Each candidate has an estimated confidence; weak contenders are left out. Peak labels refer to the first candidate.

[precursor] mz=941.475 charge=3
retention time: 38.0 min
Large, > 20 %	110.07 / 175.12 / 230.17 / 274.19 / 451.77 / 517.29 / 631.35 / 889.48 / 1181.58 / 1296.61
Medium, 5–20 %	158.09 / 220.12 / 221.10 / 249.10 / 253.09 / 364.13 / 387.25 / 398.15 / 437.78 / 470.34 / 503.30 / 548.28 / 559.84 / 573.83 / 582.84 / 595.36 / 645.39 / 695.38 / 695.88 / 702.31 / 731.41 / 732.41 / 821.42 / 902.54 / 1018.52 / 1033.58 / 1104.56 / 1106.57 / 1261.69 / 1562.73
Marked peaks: 175.12 is y1 | 274.19 is y2 | 731.41 is y6 | 889.48 is y8 | 1018.52 is y9 | 1181.58 is y10 | 1296.61 is y11 | 387.25 is b3++ | 902.54 is b4 | 451.77 is b4++ | 1033.58 is b5 | 517.29 is b5++ | 573.83 is b6++ | 1261.69 is b7 | 631.35 is b7++ | 695.38 is b8++ | 821.42 is b10++ | 158.09 is y1-NH3 | 253.09 is internal-HD | 110.07 is imm(H) | 230.17 is intact tag
Interpretation: (tmt)-GK(tmt)EEMLN(deam)QHDYESASLQEVR 99%
Mods: a TMT 6/10/11-plex tag on the N-terminus, a TMT 6/10/11-plex tag on K2 and deamidation on N7; Chemical formula: C114[13C]8H194N30[15N]2O42S; Monoisotopic mass: 2821.3958 Da; Explained intensity: 73%; Backbone bonds with an ion: 13 of 19; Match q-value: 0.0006; Protein: Alpha-actinin-3 (Actn3, O88990)

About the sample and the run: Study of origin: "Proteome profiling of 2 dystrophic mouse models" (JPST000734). Biological source: Mus musculus. Conditions of this sample: strain: C57BL/6 background; material: tibialis anterior muscle; health: mixed: healthy and Duchenne muscular dystrophy models; time: 16 weeks of age; multiplexed genotypes: wild type, mdx, mdx52 (3 mice each); fraction: IEF fraction 33. Proteolysis was carried out with trypsin. Precursors were fragmented using HCD; instrument: Q Exactive.